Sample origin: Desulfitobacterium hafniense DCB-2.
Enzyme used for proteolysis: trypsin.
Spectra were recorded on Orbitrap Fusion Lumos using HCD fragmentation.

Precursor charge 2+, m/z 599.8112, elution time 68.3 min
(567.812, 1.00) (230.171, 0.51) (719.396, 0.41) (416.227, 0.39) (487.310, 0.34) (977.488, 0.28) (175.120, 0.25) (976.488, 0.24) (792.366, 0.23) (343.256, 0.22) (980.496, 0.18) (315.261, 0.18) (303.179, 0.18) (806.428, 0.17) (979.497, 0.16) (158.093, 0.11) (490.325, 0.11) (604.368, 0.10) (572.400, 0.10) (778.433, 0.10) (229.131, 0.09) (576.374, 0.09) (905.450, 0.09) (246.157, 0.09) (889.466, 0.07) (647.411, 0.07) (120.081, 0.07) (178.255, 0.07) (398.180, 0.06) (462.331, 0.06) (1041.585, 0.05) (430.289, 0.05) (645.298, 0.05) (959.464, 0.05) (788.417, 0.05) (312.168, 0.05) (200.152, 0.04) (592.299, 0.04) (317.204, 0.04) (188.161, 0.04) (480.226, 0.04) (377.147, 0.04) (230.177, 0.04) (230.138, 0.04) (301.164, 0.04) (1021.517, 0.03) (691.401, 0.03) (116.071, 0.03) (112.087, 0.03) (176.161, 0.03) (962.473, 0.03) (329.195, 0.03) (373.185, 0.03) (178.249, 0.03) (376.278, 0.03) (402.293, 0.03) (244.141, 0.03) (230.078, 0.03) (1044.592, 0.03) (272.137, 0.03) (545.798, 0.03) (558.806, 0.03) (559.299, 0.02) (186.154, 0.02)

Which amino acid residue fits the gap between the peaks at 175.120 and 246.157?
The two peaks differ by 71.037; this matches alanine (A), residue mass 71.037.

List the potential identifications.
[TMT6plex]-IFNDSM[Oxidation]AR
Reliability: firm

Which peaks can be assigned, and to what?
{"y_1": 175.120, "y_2": 246.157, "y_4": 480.226, "b_1": 343.256, "b_2": 490.325, "b_3": 604.368, "b_4": 719.396, "b_5": 806.428, "y_1-17": 158.093, "y_2-17": 229.131, "y_3-64": 329.195, "y_4-64": 416.227, "y_6-64": 645.298, "y_7-64": 792.366, "b_5-18": 788.417, "b_6-64": 889.466, "a_1": 315.261, "a_2": 462.331, "a_3": 576.374, "a_4": 691.401, "a_5": 778.433, "prec-64(2+)": 567.812, "internal FND": 377.147, "imm R-17": 112.087, "imm F": 120.081, "tag ion": 230.171}

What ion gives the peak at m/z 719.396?
m/z 719.396 is due to b_4, that is, the first 4 residues (IFND), charge 1+.

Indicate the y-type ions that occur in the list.
y1, y2 and y4.

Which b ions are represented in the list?
b1, b2, b3, b4 and b5.